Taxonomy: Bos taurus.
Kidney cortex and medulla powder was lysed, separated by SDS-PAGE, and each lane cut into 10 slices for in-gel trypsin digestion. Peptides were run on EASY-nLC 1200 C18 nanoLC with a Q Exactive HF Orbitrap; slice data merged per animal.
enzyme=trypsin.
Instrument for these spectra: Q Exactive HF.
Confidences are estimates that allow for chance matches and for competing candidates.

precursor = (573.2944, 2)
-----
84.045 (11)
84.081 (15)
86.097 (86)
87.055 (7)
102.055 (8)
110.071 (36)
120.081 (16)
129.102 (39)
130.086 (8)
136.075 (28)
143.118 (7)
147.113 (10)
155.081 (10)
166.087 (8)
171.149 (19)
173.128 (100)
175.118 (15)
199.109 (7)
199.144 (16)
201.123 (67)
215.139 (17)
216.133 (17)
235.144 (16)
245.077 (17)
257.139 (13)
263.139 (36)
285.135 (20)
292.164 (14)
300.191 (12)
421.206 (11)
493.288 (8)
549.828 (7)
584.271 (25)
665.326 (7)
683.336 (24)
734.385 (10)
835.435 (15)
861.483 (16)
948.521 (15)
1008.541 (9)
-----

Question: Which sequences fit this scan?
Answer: SIVYYKEPF
Estimated probability: 98%
Could also be: n/a

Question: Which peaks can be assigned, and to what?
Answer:
84.045 imm. E-H2O
84.081 imm. K-NH3
86.097 imm. L/I
102.055 imm. E
120.081 imm. F
136.075 imm. Y
166.087 y1
173.128 a2
201.123 b2
263.139 y2
292.164 int. YK
300.191 b3
421.206 int. YKE
584.271 int. YYKE
665.326 y5-H2O
683.336 y5

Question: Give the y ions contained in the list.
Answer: y1, y2 and y5.

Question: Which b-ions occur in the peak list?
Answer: b2 and b3.